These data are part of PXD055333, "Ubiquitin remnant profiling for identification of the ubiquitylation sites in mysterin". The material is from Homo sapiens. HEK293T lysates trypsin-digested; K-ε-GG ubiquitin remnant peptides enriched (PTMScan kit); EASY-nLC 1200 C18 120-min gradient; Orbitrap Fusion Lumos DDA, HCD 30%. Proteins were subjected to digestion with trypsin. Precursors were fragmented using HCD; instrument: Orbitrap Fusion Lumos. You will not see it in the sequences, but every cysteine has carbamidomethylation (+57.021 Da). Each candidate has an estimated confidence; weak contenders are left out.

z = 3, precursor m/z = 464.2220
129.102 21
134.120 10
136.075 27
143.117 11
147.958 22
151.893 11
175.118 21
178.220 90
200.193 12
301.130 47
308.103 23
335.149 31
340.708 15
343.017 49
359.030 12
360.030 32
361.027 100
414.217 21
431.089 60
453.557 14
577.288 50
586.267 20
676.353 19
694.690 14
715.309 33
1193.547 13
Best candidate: YHIGDEVK(gg)CR (99%)
Mods: a diglycine remnant of ubiquitin on K8; Calculated monoisotopic mass: 1389.6459 Da; Error: -1.3 ppm; Intensity explained: 35%; Bonds covered: 7 of 9; Protein match: Protein RRP5 homolog (PDCD11, Q14690); Position in protein: 497-506; Precursor neutral mass: 1389.644 Da; Residues whose order the peaks leave open: Y1-H2, G4-D5
Fragment matches: 175.12 (y1+), 335.15 (y2+), 577.29 (y3+), 676.35 (y4+), 301.13 (b2+), 414.22 (b3+), 586.27 (b5+), 715.31 (b6+), 136.08 (immonium Y)